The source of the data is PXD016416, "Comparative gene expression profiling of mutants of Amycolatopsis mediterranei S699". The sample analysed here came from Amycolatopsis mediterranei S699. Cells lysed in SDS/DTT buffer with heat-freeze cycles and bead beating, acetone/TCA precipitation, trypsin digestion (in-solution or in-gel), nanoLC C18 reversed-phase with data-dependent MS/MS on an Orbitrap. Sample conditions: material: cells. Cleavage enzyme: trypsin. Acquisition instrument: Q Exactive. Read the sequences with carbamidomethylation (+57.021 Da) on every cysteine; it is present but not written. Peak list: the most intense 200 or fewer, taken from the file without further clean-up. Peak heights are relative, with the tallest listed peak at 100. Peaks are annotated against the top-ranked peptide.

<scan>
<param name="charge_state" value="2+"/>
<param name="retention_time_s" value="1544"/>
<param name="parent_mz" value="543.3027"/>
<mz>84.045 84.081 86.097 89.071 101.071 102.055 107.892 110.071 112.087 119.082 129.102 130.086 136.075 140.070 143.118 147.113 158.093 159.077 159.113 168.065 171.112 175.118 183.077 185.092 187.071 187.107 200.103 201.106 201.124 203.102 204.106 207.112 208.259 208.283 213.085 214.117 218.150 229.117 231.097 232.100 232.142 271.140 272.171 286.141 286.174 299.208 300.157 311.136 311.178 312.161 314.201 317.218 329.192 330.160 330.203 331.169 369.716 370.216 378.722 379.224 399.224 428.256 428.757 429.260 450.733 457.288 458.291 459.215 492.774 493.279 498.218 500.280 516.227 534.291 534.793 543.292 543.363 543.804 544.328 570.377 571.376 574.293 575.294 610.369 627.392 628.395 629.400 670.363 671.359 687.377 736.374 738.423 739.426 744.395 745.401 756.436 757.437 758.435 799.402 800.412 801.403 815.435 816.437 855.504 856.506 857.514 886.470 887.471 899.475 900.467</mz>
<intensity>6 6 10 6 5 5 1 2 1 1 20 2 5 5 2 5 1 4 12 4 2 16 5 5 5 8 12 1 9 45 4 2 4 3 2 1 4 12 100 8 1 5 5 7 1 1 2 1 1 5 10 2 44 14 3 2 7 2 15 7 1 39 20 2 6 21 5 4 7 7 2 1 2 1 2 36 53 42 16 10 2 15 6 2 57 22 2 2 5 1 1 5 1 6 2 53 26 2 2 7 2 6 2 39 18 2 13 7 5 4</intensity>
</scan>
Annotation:
231.10	b2
627.39	y6
756.44	y7
203.10	a2
329.19	y3
428.26	y8(2+)
855.50	y8
757.44	y7 isotope
628.40	y6 isotope
457.29	y4
428.76	y8(2+) isotope
856.51	y8 isotope
175.12	y1
378.72	y7(2+)
229.12	int(EV)
314.20	y6(2+)
570.38	y5
86.10	Imm-L/I
201.12	int(EV-CO)
232.10	b2 isotope
286.14	int(VEG)
379.22	y7(2+) isotope
492.77	y9(2+)
369.72	y7-H2O(2+)
493.28	y9(2+) isotope
84.08	Imm-K-NH3
84.05	Imm-E-H2O
187.07	int(EG)
458.29	y4 isotope
102.06	Imm-E
738.42	y7-H2O
159.08	int(EG-CO)
204.11	a2 isotope
370.22	y7-H2O(2+) isotope
571.38	y5 isotope
534.79	parent-NH3(2+)
143.12	int(GL-CO)
171.11	int(GL)
610.37	y6-NH3
857.51	y8 2nd isotope
498.22	b5-H2O
516.23	b5
629.40	y6 2nd isotope
758.44	y7 2nd isotope
213.09	b2-H2O
429.26	y8(2+) 2nd isotope
300.16	int(EGL)
739.43	y7-H2O isotope
299.21	int(GLK)
232.14	y2
534.29	parent-H2O(2+)
158.09	y1-NH3
399.22	int(VEGL)
112.09	Imm-R-NH3
Hits: {"TEVEGLKPGR": 0.99}
PTMs: none | Chemical formula: C46H80N14O16 | Calculated monoisotopic mass: 1084.5877 Da | Mass error: +2.9 ppm | Bond coverage: 9 of 9 | Protein: Methyltransferase domain-containing protein (RAM_06735, A0A9R0U6Q4) | Position in protein: 40-49 | Residues whose order the peaks leave open: none